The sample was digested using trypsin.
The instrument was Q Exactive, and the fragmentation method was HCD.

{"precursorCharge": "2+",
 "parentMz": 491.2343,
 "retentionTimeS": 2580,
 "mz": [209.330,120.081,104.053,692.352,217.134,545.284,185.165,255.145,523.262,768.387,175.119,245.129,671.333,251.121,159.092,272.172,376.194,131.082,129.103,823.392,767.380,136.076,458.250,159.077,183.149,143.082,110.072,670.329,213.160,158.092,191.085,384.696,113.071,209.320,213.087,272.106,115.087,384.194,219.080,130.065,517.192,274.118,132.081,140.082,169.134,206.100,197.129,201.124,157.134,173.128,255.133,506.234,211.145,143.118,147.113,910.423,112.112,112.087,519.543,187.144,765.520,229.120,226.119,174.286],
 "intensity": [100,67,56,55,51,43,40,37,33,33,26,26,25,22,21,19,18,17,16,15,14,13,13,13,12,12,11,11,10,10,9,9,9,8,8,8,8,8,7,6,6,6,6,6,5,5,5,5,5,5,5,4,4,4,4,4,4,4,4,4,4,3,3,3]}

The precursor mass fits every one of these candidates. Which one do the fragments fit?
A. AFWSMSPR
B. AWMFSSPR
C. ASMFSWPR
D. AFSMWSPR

Option C, ASMFSWPR.

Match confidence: firm, 99%
Interpreted peaks: y1 +R = 175.119; y2 +P = 272.172; y3 +W = 458.250; y4 +S = 545.284; y5 +F = 692.352; y6 +M = 823.392; y7 +S = 910.423; b2 +AS = 159.077; y1-NH3 = 158.092; y2-NH3 = 255.145; b3-H2O = 272.106; a2 = 131.082; immonium M = 104.053; immonium R-NH3 = 112.087; immonium F = 120.081; immonium W = 159.092